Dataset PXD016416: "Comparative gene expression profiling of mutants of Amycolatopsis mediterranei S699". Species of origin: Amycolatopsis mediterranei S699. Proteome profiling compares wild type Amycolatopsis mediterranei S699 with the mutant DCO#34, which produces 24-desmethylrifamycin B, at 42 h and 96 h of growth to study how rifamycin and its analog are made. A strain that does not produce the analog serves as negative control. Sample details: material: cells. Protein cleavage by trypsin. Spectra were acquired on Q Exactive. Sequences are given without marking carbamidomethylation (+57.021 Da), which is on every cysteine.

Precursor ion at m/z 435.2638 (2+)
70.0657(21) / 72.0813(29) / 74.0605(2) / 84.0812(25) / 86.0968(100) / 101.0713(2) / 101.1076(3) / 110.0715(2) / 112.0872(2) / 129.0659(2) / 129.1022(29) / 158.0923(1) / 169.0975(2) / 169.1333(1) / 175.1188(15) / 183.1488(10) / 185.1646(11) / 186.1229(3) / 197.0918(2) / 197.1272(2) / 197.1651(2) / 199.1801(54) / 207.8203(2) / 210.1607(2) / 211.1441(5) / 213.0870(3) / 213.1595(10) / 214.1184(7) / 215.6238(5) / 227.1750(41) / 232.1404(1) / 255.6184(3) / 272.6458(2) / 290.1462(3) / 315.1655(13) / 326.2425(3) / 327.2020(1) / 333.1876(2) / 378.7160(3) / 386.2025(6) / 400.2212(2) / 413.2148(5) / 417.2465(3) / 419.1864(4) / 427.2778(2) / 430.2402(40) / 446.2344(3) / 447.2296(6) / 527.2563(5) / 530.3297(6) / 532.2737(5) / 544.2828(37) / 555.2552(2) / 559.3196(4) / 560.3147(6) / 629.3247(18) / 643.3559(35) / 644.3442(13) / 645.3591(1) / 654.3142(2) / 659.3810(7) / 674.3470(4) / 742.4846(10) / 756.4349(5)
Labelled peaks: 70.0657 [immonium P], 72.0813 [immonium V], 74.0605 [immonium T], 86.0968 [immonium L/I], 112.0872 [immonium R-NH3], 158.0923 [y1-NH3], 175.1188 [y1], 185.1646 [internal LV-CO], 186.1229 [internal VN-CO], 199.1801 [a2], 213.1595 [internal LV], 214.1184 [internal VN], 215.6238 [y4++], 227.1750 [b2], 232.1404 [y2], 272.6458 [y5++], 326.2425 [b3], 327.2020 [internal LVN], 333.1876 [y3], 413.2148 [y4-NH3], 430.2402 [y4], 527.2563 [y5-NH3], 544.2828 [y5], 643.3559 [y6], 756.4349 [y7]
What it could be:
1) LLVNPTGR [99%]
Modified residues: none; Theoretical neutral mass: 868.5131 Da; Precursor error: -0.0 ppm; Bond coverage: 7 of 7; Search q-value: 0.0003; From protein: S-adenosylmethionine synthase (metK, A0A9R0NVA1); Position in protein: 225-232